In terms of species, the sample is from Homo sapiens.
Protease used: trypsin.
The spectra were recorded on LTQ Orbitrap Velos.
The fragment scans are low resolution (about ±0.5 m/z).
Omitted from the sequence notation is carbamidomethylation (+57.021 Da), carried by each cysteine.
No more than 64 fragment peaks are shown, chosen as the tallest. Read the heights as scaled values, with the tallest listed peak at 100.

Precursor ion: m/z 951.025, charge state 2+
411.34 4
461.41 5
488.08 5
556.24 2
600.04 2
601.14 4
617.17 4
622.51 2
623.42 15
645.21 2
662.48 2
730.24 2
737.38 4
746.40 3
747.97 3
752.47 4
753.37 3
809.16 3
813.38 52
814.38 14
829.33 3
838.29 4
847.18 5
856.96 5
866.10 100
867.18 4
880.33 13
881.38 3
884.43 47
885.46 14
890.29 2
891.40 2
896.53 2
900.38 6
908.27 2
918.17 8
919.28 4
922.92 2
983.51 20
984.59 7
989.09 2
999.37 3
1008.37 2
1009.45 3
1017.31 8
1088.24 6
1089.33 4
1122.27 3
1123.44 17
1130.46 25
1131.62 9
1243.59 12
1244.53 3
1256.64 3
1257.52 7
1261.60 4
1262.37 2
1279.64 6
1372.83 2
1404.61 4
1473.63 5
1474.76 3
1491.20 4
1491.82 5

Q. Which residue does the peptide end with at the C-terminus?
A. That is arginine (R).

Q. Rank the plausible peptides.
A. GLPCTELFVAPVGVASKR (0.99)

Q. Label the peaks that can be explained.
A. 617.17 (y6), 737.38 (y14 2+), 813.38 (y8), 814.38 (y8 M+1), 866.10 (y16 2+), 884.43 (y9), 885.46 (y9 M+1), 890.29 (a8), 900.38 (b8-H2O), 918.17 (b8), 919.28 (b8 M+1), 983.51 (y10), 984.59 (y10 M+1), 999.37 (b9-H2O), 1017.31 (b9), 1088.24 (b10), 1089.33 (b10 M+1), 1130.46 (y11), 1131.62 (y11 M+1), 1243.59 (y12), 1244.53 (y12 M+1), 1473.63 (y14), 1474.76 (y14 M+1)

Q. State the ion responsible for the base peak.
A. The ion at m/z 866.10 is y16 2+, corresponding to the last 16 residues (PCTELFVAPVGVASKR), charge 2+.

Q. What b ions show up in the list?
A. b8, b9 and b10.

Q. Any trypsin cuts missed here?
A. 1, on the C-terminal side of K17.